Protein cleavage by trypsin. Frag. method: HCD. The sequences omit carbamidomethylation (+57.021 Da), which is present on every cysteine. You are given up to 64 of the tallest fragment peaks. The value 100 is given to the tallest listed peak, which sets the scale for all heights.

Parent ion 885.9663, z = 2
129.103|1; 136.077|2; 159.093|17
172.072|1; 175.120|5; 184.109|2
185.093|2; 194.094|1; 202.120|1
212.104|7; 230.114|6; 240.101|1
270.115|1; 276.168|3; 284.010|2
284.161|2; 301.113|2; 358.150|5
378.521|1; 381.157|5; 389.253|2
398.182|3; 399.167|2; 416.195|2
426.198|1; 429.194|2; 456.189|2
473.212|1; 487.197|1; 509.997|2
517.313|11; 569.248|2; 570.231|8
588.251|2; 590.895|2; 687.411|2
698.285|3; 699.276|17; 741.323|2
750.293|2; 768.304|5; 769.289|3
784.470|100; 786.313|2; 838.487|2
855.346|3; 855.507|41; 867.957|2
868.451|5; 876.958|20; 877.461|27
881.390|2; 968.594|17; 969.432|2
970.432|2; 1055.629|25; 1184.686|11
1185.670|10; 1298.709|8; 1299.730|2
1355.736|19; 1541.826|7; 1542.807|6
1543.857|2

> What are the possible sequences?
QTWGNESLAPGIQITR - 99%

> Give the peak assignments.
{"y1": 175.12, "y2": 276.17, "y3": 389.25, "y4": 517.31, "y6": 687.41, "y7": 784.47, "y8": 855.51, "y9": 968.59, "y10": 1055.63, "y12": 1298.71, "y13": 1355.74, "y14": 1541.83, "b2": 230.11, "b3": 416.20, "b4": 473.21, "y8-NH3": 838.49, "b2-H2O": 212.10, "b3-H2O": 398.18, "b3-NH3": 399.17, "b4-NH3": 456.19, "b5-H2O": 569.25, "b5-NH3": 570.23, "b6-H2O": 698.29, "b6-NH3": 699.28, "b7-NH3": 786.31, "b9-NH3": 970.43, "a2": 202.12, "parent-H2O(2+)": 876.96, "parent-NH3(2+)": 877.46, "internal GN": 172.07, "internal GNE": 301.11, "internal WGN": 358.15, "internal WGNE": 487.20, "W immonium": 159.09}

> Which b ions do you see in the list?
b2, b3 and b4.